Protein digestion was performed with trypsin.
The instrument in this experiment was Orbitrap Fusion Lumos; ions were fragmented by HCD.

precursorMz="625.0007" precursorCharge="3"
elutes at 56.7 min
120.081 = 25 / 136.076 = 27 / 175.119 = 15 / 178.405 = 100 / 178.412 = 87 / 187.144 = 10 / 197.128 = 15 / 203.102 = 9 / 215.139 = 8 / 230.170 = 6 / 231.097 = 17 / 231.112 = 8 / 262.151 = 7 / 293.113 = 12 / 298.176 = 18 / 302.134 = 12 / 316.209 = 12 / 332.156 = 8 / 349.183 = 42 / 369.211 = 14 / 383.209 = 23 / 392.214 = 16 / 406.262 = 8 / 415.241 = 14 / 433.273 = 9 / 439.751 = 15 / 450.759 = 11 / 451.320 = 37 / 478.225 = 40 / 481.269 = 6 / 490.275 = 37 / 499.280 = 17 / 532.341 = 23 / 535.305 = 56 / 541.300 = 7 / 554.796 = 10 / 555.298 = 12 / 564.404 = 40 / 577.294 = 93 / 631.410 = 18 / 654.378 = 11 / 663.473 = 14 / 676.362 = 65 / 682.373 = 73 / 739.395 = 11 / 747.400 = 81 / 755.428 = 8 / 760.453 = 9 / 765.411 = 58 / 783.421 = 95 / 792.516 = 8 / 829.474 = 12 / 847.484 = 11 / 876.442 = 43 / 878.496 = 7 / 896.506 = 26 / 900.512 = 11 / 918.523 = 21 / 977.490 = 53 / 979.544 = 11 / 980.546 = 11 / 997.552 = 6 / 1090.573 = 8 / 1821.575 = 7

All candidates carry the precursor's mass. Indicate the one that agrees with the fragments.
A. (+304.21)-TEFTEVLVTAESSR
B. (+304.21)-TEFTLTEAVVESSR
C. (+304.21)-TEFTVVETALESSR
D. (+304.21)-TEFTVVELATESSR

B.

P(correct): 0.99
Labelled peaks: 120.081 -> imm F, 175.119 -> y1, 187.144 -> int TL-CO, 197.128 -> int TL-H2O, 203.102 -> int TE-CO, 215.139 -> int TL, 231.097 -> int TE, 262.151 -> y2, 302.134 -> int TEA, 332.156 -> y3-NH3, 349.183 -> y3, 406.262 -> b1, 478.225 -> y4, 535.305 -> b2, 577.294 -> y5, 654.378 -> a3, 676.362 -> y6, 682.373 -> b3, 747.400 -> y7, 755.428 -> a4, 765.411 -> b4-H2O, 783.421 -> b4, 876.442 -> y8, 878.496 -> b5-H2O, 896.506 -> b5, 977.490 -> y9, 979.544 -> b6-H2O, 980.546 -> b6-H2O isotope, 997.552 -> b6, 1090.573 -> y10